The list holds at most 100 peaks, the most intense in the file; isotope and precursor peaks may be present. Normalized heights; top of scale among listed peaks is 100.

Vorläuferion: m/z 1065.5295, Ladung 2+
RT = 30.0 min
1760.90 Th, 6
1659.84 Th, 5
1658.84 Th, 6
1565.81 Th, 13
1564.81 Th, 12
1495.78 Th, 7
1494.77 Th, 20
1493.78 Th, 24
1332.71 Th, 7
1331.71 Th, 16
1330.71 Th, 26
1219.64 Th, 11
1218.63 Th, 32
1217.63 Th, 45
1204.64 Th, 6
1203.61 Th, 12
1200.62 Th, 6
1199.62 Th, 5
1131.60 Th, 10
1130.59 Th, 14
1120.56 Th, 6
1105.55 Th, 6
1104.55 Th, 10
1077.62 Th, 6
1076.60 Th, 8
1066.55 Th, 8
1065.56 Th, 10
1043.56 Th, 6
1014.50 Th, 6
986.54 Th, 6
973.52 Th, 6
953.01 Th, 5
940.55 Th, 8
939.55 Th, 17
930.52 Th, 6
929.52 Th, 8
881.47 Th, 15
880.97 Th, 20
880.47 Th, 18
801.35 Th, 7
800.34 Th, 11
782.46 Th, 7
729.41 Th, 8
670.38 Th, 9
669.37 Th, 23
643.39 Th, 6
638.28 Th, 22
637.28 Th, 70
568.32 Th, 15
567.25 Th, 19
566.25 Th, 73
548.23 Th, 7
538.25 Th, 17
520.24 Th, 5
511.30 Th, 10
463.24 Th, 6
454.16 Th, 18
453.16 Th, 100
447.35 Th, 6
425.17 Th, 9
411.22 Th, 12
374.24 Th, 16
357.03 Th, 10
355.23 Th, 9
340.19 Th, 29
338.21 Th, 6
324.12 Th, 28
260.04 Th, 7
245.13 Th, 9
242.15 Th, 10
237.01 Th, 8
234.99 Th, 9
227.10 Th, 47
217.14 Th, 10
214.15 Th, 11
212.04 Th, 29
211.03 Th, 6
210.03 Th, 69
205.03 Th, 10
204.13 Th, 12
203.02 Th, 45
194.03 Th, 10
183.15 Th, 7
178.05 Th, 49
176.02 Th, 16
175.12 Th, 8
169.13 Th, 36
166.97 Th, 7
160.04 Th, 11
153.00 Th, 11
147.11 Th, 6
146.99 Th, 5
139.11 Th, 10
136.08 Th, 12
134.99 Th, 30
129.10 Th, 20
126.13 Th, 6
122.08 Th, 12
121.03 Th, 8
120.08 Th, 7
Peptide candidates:
#1 (pyro)-QDPELAYISSNFITGHGIGK, high
Modifications: cyclisation to pyroglutamate on the N-terminus
Molecular formula: C96H144N24O31
Theoretical neutral mass: 2129.0429 Da
Taxon: Mus musculus
Order not fixed by the main ion series: Q1-P3, G17-I18
Peak annotations:
y1 147.11
y2 204.13
y4 374.24
y5 511.30
y6 568.32
y7 669.37
y8 782.46
y9 929.52
y10 1043.56
y11 1130.59
y12 1217.63
y13 1330.71
y14 1493.78
y15 1564.81
b3 324.12
b4 453.16
b5 566.25
b6 637.28
b7 800.34
y1-H2O 129.10
y12-H2O 1199.62
b5-H2O 548.23
a4 425.17
a5 538.25
internal PEL 340.19
internal PELA 411.22
F immonium 120.08
Y immonium 136.08
b4 M+1 454.16
b5 M+1 567.25
b6 M+1 638.28
y7 M+1 670.38
b7 M+1 801.35
y11 M+1 1131.60
y12-H2O M+1 1200.62
y12 M+1 1218.63
y12 M+2 1219.64
y13 M+1 1331.71
y13 M+2 1332.71
y14 M+1 1494.77
y14 M+2 1495.78
y15 M+1 1565.81

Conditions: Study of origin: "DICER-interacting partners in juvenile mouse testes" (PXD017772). Taxon: Mus musculus. Sample details: material: testis lysate; time: 17-18 days postpartum; treatment: anti-DICER immunoprecipitation; extract: immunoprecipitate, on-bead trypsin digest. The proteins underwent trypsin digestion. Fragmentation by HCD; spectra measured on Q Exactive HF-X.